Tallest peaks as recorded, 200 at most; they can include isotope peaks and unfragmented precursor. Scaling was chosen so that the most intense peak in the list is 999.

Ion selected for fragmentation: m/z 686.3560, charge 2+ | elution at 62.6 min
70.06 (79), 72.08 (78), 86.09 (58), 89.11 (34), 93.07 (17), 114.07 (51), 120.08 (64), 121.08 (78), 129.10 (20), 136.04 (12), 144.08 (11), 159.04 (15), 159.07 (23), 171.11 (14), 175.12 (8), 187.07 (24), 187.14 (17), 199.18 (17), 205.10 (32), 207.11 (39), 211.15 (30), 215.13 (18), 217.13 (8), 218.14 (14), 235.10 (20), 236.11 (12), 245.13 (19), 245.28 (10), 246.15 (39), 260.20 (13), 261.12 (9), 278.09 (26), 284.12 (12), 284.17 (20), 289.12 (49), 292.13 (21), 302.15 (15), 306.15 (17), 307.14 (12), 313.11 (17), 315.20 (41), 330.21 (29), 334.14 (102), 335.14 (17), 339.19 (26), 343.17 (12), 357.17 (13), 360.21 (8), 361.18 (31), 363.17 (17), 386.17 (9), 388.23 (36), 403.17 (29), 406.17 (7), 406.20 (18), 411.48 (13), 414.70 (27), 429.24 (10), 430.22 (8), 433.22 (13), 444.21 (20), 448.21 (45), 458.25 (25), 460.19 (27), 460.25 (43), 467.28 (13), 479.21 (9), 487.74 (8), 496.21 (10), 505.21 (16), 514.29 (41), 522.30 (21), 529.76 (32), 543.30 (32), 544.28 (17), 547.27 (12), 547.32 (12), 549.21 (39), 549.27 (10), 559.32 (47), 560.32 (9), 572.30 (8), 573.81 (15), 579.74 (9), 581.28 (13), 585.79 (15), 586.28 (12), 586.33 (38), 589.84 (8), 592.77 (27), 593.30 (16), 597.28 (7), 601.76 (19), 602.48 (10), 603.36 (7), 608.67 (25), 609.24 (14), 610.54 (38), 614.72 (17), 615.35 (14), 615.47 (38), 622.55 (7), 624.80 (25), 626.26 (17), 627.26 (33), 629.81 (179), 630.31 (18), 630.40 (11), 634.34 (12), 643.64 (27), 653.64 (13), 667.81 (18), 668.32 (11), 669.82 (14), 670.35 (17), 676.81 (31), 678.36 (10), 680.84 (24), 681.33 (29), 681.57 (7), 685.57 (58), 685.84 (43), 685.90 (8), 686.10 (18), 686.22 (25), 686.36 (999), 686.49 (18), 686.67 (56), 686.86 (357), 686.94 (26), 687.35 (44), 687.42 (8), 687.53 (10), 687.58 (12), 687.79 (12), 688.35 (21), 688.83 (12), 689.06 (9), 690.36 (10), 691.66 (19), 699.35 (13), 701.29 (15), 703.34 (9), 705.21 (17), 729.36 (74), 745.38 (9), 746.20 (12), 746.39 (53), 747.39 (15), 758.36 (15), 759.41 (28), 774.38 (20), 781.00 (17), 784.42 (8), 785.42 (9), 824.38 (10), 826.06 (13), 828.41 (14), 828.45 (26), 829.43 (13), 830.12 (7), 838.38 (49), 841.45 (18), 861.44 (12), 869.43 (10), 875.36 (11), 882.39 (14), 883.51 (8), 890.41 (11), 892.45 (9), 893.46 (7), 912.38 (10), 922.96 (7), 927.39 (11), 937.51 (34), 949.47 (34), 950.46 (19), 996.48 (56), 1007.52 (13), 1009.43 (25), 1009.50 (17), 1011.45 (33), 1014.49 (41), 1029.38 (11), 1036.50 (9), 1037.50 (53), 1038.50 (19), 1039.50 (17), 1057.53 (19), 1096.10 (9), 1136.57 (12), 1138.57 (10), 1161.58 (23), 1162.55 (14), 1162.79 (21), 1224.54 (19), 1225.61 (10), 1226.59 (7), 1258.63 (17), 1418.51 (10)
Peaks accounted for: y(3) +PAK at 315.20; y(4) +N at 429.24; y(7) +WGG at 729.36; y(8) +V at 828.45; y(10) +GE at 1014.49; y(11) +F at 1161.58; y(11)^2 at 581.28; y(12) +P at 1258.63; y(12)^2 at 629.81; b(2) +IP at 211.15; b(5) +FGE at 544.28; b(7) +VW at 829.43; b(10) +GGN at 1057.53; b(12) +PA at 1225.61; y(10)-H2O at 996.48; b(11)-H2O at 1136.57; a(3) at 330.21; parent^2 at 686.36; internal-PFG at 302.15; internal-FGE at 334.14; imm P at 70.06; imm V at 72.08; imm F at 120.08; internal-FGE 13C at 335.14; y(12)^2 13C at 630.31; parent^2 13C at 686.86
Best hit: IPFGEVWGGNPAK
Reliability: almost certain
PTMs: none; Elemental formula: C65H94N16O17; Calculated mass: 1370.6983 Da; Bonds covered: 9 of 12; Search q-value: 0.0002; Protein: Gamma carbonic anhydrase 1 (L484_009014, W9RQB8); Location: 175-187; Measured neutral mass: 1370.697 Da; Order taken from the database: G4-E5, P11-A12

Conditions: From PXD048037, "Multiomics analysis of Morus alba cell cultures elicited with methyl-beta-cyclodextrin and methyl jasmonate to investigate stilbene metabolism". Sample: Morus alba. The sample: material: suspension culture cells; extract: total protein, phenol extraction, tryptic digest. The protease here was trypsin. Measured on 6550 iFunnel Q-TOF LC/MS (CID).